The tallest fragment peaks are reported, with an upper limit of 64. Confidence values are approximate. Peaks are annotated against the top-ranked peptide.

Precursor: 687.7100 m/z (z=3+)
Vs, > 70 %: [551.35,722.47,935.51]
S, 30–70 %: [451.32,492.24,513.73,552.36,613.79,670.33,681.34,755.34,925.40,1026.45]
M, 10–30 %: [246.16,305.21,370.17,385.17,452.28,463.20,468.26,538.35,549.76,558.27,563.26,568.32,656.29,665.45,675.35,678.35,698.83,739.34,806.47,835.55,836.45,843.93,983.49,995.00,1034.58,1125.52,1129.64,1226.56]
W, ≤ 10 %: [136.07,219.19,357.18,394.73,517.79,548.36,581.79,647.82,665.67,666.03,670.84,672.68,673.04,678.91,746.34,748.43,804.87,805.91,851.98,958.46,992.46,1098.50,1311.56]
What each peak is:
451.32: y1 +K[iTRAQ8plex]
552.36: y2 +T
665.45: y3 +L
722.47: y4 +G
835.55: y5 +L
836.45: b5
983.49: b6 +M[Oxidation]
1098.50: b7 +D
1226.56: b8 +Q
305.21: cleaved tag
Candidate: [iTRAQ8plex]-M[Oxidation]VDGLM[Oxidation]DQLGLTK[iTRAQ8plex] (0.99)
Formula: C74[13C]14H153N21[15N]2O28S2
Calculated mass: 2060.1107 Da
Intensity explained: 19%
Bonds covered: 8 of 12
Protein match: ABC transporter domain-containing protein (PHATRDRAFT_49726, B7GBP5)
Organism: Phaeodactylum tricornutum
Measured neutral mass: 2060.108 Da
Stretches of unproven order: M1-L5

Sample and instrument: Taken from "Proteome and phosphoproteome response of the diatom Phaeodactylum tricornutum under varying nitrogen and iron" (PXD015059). The sample derives from Phaeodactylum tricornutum. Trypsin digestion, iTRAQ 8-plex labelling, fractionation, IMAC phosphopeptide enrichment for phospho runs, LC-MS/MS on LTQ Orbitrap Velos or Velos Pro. Sample details: material: cells. Proteins were subjected to digestion with trypsin. The spectra were recorded on LTQ Orbitrap Velos.